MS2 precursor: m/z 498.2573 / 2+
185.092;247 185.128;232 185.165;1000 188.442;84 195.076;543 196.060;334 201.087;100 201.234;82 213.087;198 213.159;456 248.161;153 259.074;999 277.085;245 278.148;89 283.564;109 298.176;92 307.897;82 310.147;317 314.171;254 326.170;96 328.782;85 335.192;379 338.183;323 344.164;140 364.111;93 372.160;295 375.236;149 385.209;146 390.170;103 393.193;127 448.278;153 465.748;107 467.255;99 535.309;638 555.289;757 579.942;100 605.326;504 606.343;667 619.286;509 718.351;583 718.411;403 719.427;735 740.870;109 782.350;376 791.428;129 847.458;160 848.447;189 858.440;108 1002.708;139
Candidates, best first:
  EM[Oxidation]LASLSTK (prob. 0.99)
Modifications: oxidation on M2; Elemental formula: C41H74N10O16S; Theoretical neutral mass: 994.5005 Da; Precursor mass error: -0.5 ppm; Share of listed intensity explained: 35%; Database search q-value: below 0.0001; Protein's organism: Chlorobaculum tepidum; Residues the ladder does not order: E1-M2, T8-K9
Matched peaks:
* 213.09 = b2-CH4SO+
* 248.16 = y2+
* 259.07 = b2-H2O+
* 277.09 = b2+
* 326.17 = b3-CH4SO+
* 335.19 = y3+
* 372.16 = b3-H2O+
* 390.17 = b3+
* 448.28 = y4+
* 535.31 = y5+
* 606.34 = y6+
* 719.43 = y7+
* 848.45 = y8-H2O+
Probably mixed in: M[Oxidation]ELTESIR [z=2] - y3+ 375.24, y5+ 605.33, y6+ 718.41, y7+ 847.46

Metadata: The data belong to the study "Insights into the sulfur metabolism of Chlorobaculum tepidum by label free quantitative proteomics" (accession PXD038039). organism=Chlorobaculum tepidum TLS. The sample: material: whole cell lysate; time: 40 hours post incubation. Proteins were proteolysed with trypsin. The method of fragmentation was HCD.